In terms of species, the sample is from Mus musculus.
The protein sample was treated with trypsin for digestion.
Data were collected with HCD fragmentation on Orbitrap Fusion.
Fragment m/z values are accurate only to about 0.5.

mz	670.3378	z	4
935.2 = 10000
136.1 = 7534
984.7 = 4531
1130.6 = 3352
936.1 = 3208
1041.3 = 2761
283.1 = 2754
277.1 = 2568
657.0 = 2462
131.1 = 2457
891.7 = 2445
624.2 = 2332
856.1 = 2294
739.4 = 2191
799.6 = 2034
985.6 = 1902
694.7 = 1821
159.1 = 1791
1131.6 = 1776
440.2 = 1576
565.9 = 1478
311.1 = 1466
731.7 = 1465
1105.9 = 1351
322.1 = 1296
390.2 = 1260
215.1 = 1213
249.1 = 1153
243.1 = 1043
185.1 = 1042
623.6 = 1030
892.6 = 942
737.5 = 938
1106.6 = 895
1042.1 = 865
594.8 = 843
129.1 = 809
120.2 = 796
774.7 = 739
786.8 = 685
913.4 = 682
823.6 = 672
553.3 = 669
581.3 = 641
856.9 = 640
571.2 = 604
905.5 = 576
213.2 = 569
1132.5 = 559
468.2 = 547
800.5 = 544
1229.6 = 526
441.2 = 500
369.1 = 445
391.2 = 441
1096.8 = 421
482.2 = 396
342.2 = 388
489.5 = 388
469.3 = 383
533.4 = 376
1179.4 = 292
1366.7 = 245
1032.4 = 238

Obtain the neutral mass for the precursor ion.
With 1.00728 as the proton mass, (m/z − 1.00728) × 4 = 2677.322 Da.

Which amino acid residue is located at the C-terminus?
K (lysine).

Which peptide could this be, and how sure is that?
SAYFELVSALCQHVPQVMKEEAAK [0.99]

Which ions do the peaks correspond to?
120.2: immonium F, 129.1: y1-H2O, 131.1: a2, 136.1: immonium Y, 159.1: b2, 322.1: b3, 533.4: y14+++, 565.9: y10++, 571.2: y15+++, 594.8: y16+++, 657.0: b12++ or y18+++, 694.7: y19+++, 737.5: y20+++, 774.7: b14++, 799.6: y14++, 823.6: b15++, 856.1: y15++, 891.7: y16++, 905.5: y8, 935.2: y17++, 984.7: y18++, 1041.3: y19++, 1096.8: y20-H2O++, 1105.9: y20++, 1130.6: y10, 1131.6: y10 13C, 1179.4: y21++, 1229.6: y11, 1366.7: y12

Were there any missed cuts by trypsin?
1, on the C-terminal side of K19.

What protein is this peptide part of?
E3 ubiquitin-protein ligase listerin (Ltn1, Q6A009), residues 273 to 296.